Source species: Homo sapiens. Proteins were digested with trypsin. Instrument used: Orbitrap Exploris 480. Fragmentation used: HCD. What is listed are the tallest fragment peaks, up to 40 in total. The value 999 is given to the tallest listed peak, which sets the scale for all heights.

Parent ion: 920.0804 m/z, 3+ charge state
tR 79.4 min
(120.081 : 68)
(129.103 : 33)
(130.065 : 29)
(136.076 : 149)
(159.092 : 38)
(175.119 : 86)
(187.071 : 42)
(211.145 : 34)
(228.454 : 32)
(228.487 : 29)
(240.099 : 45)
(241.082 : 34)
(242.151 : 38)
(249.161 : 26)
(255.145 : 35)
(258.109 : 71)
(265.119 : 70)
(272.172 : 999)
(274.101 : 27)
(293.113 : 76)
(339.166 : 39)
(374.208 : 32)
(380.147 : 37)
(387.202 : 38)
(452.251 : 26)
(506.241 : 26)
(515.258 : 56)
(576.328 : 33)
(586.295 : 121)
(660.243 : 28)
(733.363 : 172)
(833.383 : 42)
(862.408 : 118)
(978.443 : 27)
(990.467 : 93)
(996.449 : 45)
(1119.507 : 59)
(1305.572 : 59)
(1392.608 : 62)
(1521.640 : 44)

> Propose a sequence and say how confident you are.
YESWGPLYIQESGEEQEFAQDPR - 99%

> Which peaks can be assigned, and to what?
{"120.081": "imm F", "136.076": "imm Y", "159.092": "imm W", "175.119": "y1", "187.071": "internal-GE", "211.145": "internal-PL", "240.099": "internal-QE-H2O", "242.151": "internal-IQ", "255.145": "y2-NH3", "258.109": "internal-QE", "265.119": "a2", "272.172": "y2", "293.113": "b2", "374.208": "internal-PLY", "380.147": "b3", "387.202": "y3", "515.258": "y4", "586.295": "y5", "733.363": "y6", "833.383": "b7", "862.408": "y7", "978.443": "b8-H2O", "990.467": "y8", "996.449": "b8", "1119.507": "y9", "1305.572": "y11", "1392.608": "y12", "1521.640": "y13"}

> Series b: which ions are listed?
b2, b3, b7 and b8.